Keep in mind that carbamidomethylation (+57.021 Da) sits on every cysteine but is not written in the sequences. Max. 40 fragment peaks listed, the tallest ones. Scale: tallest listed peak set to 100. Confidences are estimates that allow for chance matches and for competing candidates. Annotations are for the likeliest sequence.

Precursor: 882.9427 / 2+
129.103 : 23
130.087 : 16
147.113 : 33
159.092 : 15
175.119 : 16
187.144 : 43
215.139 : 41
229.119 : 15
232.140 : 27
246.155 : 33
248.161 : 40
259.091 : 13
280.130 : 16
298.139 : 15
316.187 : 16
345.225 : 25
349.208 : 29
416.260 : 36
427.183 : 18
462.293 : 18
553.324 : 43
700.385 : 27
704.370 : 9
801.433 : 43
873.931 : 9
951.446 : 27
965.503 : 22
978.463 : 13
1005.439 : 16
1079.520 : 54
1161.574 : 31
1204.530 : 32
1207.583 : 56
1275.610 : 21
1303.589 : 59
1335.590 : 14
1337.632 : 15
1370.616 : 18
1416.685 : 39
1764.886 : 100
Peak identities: y1 = 147.113, y2 = 248.161, y3 = 349.208, y4 = 462.293, y11^2 = 704.370, b9 = 1204.530, b10 = 1303.589, b11 = 1416.685, y1-H2O = 129.103, y1-NH3 = 130.087, a2 = 215.139, a10 = 1275.610, p-H2O^2 = 873.931, p = 1764.886, int LTT = 316.187, immonium W = 159.092
Best candidate: ELDWPRDEYVLTTK
Match confidence: probable
Modified residues: none; Calculated mass: 1763.8730 Da; Mass error: -1.2 ppm; Backbone bonds with an ion: 6 of 13; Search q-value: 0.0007; Residues whose order the peaks leave open: E1-D3, W4-Y9

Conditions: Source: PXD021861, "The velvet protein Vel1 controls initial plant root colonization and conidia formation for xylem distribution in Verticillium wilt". The sample is from Verticillium dahliae JR2. Sample details: strain: JR2; material: mycelium; medium: potato dextrose medium; time: 72 h growth; extract: GFP-Trap affinity pull-down. Protease used: trypsin. Acquired on Q Exactive HF. Fragment peaks have been charge-reduced to 1+ wherever their charge could be determined.